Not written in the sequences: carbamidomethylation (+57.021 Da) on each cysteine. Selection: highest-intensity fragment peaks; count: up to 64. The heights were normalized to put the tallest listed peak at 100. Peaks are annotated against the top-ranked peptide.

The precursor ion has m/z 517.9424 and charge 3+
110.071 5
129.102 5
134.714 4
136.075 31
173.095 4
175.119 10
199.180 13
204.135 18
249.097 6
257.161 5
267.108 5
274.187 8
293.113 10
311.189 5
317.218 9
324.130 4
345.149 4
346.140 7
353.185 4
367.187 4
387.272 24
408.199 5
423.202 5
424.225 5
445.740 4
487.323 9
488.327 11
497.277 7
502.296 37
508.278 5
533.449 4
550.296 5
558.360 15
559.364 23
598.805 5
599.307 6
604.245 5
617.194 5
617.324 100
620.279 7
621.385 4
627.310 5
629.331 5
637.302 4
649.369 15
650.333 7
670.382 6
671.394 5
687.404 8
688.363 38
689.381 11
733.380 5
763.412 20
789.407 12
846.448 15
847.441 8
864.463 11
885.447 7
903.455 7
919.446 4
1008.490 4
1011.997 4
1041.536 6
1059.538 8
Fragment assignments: 175.119: y1 +R; 274.187: y2 +V; 387.272: y3 +L; 502.296: y4 +D; 617.324: y5 +D; 688.363: y6 +A; 789.407: y7 +T; 903.455: y8 +N; 1059.538: y10 +GV; 598.805: y11²⁺ +H; 550.296: b5; 649.369: b6 +V; 763.412: b7 +N; 864.463: b8 +T; 257.161: y2-NH3; 599.307: y5-H2O; 885.447: y8-H2O; 1041.536: y10-H2O; 846.448: b8-H2O; 847.441: b8-NH3; 424.225: b8-NH3²⁺; 199.180: a2; 249.097: internal EH-H2O; 267.108: internal EH; 324.130: internal EHG; 408.199: internal HGVN; 423.202: internal EHGV; 110.071: imm. H
Best hit: LIEHGVNTADDLVR
Confidence: 0.99
Other candidates: none found
Elemental formula: C66H110N20O23; Share of listed intensity explained: 59%; Bond coverage: 11 of 13; Order not fixed by the main ion series: L1-E3

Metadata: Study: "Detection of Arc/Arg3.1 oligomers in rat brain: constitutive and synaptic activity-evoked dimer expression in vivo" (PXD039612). This sample is of Rattus norvegicus origin. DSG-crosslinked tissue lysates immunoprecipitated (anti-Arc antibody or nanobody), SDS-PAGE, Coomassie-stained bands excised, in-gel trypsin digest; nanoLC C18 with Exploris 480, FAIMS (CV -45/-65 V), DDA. The digest was prepared with trypsin. Mass spectrometer: Orbitrap Exploris 480. Fragmentation method: HCD.